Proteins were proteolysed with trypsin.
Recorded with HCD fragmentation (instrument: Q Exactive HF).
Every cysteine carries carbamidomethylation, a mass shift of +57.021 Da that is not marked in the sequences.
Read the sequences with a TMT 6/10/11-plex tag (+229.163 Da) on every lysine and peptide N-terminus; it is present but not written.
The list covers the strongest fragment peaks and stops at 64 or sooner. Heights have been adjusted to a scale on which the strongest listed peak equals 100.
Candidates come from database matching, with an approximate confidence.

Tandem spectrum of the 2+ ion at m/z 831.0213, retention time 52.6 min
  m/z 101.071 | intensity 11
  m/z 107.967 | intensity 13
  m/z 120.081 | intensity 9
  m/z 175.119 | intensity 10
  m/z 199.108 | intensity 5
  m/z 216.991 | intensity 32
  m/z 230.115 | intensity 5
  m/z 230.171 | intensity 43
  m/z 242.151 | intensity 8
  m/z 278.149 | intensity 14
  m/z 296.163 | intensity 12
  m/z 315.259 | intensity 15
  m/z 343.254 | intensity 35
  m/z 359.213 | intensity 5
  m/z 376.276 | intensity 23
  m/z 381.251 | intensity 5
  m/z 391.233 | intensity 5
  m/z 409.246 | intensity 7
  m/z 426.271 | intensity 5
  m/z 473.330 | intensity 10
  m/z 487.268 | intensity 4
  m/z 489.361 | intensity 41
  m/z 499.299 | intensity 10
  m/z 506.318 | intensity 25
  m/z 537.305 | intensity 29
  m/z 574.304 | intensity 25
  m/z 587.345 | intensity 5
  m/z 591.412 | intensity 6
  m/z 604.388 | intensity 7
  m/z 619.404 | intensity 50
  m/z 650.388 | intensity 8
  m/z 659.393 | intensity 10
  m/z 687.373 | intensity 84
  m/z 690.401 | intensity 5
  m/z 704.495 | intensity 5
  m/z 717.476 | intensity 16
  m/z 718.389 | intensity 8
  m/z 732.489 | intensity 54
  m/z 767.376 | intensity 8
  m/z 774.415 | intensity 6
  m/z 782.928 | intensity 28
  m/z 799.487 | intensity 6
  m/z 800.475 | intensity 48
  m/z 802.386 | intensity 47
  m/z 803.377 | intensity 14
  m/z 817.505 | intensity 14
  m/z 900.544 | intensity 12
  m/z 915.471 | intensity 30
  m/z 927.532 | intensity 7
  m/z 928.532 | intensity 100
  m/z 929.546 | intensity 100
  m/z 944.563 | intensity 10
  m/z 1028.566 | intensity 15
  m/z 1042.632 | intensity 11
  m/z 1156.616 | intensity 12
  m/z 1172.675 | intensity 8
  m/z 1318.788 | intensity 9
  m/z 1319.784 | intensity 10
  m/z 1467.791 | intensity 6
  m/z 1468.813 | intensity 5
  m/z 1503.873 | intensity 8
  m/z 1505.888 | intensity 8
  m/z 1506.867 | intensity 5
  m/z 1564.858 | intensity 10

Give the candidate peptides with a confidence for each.
- IYLIPDIDLK	near certain, 99%

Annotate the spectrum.
y6: 929.546
b4: 732.489
b3: 619.404
cleaved tag: 230.171
y2: 489.361
b1: 343.254
b2: 506.318
y1: 376.276
y4: 717.476
a1: 315.259
y7: 1042.632
y9 M+1: 1319.784
b6: 944.563
y9: 1318.788
b8: 1172.675
y3: 604.388
a3: 591.412
a4: 704.495

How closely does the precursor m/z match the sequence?
+3.8 ppm, based on a calculated m/z of 831.0181.

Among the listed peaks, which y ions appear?
y1, y2, y3, y4, y6, y7 and y9.

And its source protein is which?
SWI/SNF related, matrix associated, actin dependent regulator of chromatin, subfamily c, member 1 (Predicted), isoform CRA_a (Smarcc1, A6I3D4), residues 169 to 178; the same sequence is also encoded elsewhere (other genes: 1).

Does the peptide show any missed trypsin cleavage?
Missed sites: 0.